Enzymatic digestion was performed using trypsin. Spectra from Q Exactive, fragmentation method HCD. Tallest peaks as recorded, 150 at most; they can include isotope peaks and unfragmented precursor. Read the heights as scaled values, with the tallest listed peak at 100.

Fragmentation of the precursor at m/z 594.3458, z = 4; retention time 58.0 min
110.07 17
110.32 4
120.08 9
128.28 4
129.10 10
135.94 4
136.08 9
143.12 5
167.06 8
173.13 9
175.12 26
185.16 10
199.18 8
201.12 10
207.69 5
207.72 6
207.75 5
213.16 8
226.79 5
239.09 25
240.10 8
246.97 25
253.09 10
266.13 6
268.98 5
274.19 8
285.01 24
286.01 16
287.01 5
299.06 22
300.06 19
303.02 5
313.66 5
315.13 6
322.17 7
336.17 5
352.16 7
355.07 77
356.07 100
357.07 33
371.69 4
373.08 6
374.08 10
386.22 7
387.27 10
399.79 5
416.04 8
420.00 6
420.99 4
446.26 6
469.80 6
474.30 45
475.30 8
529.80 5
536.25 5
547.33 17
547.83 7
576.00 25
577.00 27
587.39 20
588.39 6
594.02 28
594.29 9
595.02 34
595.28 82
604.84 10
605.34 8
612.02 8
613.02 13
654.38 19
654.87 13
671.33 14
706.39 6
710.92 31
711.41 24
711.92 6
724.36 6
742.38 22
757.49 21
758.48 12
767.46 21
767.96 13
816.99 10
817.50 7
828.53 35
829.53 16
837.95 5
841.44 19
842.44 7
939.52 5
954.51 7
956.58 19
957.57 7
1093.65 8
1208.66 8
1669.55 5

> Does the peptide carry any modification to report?
None to report.

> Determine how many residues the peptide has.
22 residues long.

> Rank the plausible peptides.
LDKDQAAVLLVDHQAGLLSLVR (near certain)

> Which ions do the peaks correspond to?
110.07: imm H, 175.12: y1+, 201.12: a2+, 274.19: y2+, 315.13: internal DQA, 336.17: b6++, 352.16: internal VDH, 371.69: b7++, 387.27: y3+, 469.80: y9-H2O++, 474.30: y4+, 475.30: y4+ 13C, 547.33: y10++, 547.83: y10++ 13C, 587.39: y5+, 604.84: y11++, 605.34: y11++ 13C, 654.38: y12++, 654.87: y12++ 13C, 671.33: b6+, 710.92: y13++, 724.36: b7-H2O+, 742.38: b7+, 757.49: y7+, 767.46: y14++, 767.96: y14++ 13C, 816.99: y15++, 828.53: y8+, 829.53: y8+ 13C, 837.95: b16++, 841.44: b8+, 842.44: b8+ 13C, 954.51: b9+, 956.58: y9+, 1093.65: y10+, 1208.66: y11+